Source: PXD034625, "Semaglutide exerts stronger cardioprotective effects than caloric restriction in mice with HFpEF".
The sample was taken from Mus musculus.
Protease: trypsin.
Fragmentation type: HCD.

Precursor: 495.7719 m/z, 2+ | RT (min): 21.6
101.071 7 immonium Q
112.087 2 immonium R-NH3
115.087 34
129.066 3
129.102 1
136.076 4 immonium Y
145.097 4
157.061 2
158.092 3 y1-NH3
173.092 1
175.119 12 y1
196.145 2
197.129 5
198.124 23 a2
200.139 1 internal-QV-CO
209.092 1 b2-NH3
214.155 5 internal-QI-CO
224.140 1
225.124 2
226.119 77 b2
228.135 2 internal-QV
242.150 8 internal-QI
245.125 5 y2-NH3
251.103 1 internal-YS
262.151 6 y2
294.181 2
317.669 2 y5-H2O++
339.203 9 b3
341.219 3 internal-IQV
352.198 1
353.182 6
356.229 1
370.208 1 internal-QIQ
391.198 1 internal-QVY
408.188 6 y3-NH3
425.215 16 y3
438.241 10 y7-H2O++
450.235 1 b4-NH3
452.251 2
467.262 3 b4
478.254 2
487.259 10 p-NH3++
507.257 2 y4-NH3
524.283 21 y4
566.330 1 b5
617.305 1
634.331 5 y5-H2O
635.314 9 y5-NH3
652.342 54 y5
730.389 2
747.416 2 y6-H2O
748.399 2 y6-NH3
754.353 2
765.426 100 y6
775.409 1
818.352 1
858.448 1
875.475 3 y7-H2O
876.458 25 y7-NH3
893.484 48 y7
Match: PQIQVYSR (99%)
Mods: none; Chemical formula: C44H71N13O13; Theoretical neutral mass: 989.5294 Da; Mass error: -0.2 ppm; Bond coverage: 7 of 7; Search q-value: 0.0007; From protein: Beta-2-microglobulin (B2m, P01887); Observed mass: 989.529 Da; Termini: one end was not made by the enzyme; Residues the ladder does not order: none